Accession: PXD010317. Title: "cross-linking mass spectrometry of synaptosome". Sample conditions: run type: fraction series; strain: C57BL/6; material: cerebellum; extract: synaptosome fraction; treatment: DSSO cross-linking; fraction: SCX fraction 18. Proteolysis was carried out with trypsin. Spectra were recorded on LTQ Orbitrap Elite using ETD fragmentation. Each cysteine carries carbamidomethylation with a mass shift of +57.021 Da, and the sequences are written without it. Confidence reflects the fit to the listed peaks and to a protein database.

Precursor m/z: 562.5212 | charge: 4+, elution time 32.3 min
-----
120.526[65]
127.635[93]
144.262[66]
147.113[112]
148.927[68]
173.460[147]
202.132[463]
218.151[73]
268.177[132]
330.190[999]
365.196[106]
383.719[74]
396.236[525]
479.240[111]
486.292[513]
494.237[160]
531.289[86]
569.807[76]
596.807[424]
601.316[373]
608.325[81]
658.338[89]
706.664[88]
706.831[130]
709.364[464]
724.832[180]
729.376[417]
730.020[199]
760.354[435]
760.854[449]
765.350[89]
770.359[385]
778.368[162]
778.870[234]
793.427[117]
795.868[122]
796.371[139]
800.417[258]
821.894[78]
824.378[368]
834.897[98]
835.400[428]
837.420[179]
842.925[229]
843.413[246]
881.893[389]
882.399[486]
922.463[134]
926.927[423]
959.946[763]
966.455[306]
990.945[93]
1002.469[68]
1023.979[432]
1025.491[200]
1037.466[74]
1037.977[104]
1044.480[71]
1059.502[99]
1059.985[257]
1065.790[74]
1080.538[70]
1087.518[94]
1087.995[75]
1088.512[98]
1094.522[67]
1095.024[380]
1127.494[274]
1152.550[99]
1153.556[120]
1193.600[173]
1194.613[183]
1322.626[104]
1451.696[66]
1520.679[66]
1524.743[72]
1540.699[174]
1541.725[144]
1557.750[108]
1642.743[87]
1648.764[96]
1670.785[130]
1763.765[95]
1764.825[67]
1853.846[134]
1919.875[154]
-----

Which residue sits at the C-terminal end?
K, lysine.

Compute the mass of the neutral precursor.
2246.056 Da, i.e. (m/z − 1.00728) × 4.

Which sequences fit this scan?
LHQDPTQECQPPAAGDRQAK
Estimated confidence: 99%

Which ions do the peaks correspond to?
147.113 -> y1; 202.132 -> z2; 218.151 -> y2; 268.177 -> c2; 330.190 -> z3; 365.196 -> z7++; 396.236 -> c3; 486.292 -> z4; 601.316 -> z5; 608.325 -> c5; 658.338 -> z6; 706.664 -> c19+++; 709.364 -> c6; 724.832 -> c12++; 729.376 -> z7; 760.354 -> c13++; 760.854 -> c13++ isotope; 770.359 -> z14++; 795.868 -> c14++; 796.371 -> c14++ isotope; 800.417 -> z8; 824.378 -> c15++; 837.420 -> c7; 881.893 -> c16++; 882.399 -> c16++ isotope; 926.927 -> z17++; 959.946 -> c17++; 966.455 -> c8; 990.945 -> z18++; 1023.979 -> c18++; 1059.502 -> c19++; 1853.846 -> z17+H

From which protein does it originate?
TBC1 domain family member 9B (Tbc1d9b, Q5SVR0), residues 1102 to 1121.

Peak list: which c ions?
c2, c3, c5, c6, c7, c8, c12, c13, c14, c15, c16, c17, c18 and c19.